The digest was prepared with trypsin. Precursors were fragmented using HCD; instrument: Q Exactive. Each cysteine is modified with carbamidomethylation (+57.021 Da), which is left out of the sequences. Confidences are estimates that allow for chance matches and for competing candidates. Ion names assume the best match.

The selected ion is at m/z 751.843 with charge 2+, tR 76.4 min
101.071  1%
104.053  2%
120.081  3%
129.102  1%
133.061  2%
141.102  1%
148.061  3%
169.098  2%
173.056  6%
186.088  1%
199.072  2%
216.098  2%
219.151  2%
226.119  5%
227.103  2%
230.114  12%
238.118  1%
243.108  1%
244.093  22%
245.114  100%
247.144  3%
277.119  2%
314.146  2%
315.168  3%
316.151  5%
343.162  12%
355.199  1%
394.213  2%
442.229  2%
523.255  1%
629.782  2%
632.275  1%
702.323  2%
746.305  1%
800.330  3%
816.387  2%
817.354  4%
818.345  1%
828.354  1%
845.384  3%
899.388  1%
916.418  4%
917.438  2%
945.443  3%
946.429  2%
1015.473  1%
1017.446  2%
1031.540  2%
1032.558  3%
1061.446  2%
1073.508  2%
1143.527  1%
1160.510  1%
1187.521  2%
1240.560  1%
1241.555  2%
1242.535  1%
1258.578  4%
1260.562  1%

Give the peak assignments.
148.061: y1
245.114: y2
316.151: y3
818.345: y8
946.429: y9
1061.446: y10
1160.510: y11
173.056: b2
244.093: b3
343.162: b4
442.229: b5
816.387: b8
945.443: b9
1073.508: b11
1187.521: b12
1258.578: b13
629.782: b13++
227.103: y2-H2O
800.330: y8-H2O
1240.560: b13-H2O
1241.555: b13-NH3
216.098: a3
315.168: a4
917.438: a9
141.102: int(AP-CO)
169.098: int(AP)
186.088: int(AN)
243.108: int(GAN)
314.146: int(GANA)
104.053: imm M

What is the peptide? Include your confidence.
DGAVVDKMEGANAPE
Confidence in the match: 99%

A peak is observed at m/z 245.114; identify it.
The peak at m/z 245.114 is assigned to y2, which represents the last 2 residues (PE), charge 1+.

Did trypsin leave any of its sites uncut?
1, C-terminal to K7.

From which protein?
Thioredoxin domain-containing protein (AXG93_17s1020, A0A176VHX6), residues 85 to 99.

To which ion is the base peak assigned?
m/z 245.114 = y2; the last 2 residues (PE), charge 1+.